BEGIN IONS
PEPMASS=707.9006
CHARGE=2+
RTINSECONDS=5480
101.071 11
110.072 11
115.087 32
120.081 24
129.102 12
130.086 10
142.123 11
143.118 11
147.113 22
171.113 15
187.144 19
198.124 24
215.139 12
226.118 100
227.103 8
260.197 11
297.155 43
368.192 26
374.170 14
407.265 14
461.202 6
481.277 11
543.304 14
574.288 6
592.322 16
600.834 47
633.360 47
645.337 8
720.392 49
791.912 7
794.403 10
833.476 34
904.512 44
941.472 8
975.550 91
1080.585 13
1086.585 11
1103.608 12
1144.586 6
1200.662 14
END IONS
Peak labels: y1 +K at 147.113, y2 +I at 260.197, y3 +F at 407.265, y5 +PE at 633.360, y6 +S at 720.392, y7 +L at 833.476, y8 +A at 904.512, y9 +A at 975.550, y10 +Q at 1103.608, y11 +P at 1200.662, y11++ at 600.834, b2 +LT at 215.139, y1-H2O at 129.102, y1-NH3 at 130.086, y10-NH3 at 1086.585, y10-H2O++ at 543.304, y11-NH3++ at 592.322, a2 at 187.144, internal PQ-CO at 198.124, internal PQ at 226.118, internal PE at 227.103, internal PQA at 297.155, internal PQAA at 368.192, internal PEF at 374.170, internal SPEF at 461.202, internal PQAAL at 481.277, immonium Q at 101.071, immonium F at 120.081
Candidates, best first:
- LTPQAALSPEFIK: 99%
Modified residues: none
Explained intensity: 85%
Cleavages seen: 10 of 12
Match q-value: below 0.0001
Species: Dicentrarchus labrax
Neutral mass: 1413.787 Da

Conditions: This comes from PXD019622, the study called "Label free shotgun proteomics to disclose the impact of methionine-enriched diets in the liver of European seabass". The sample was prepared from Dicentrarchus labrax. Experimental condition: material: liver; time: 85 days of feeding. Digestion: trypsin. Mass spectrometer: Q Exactive.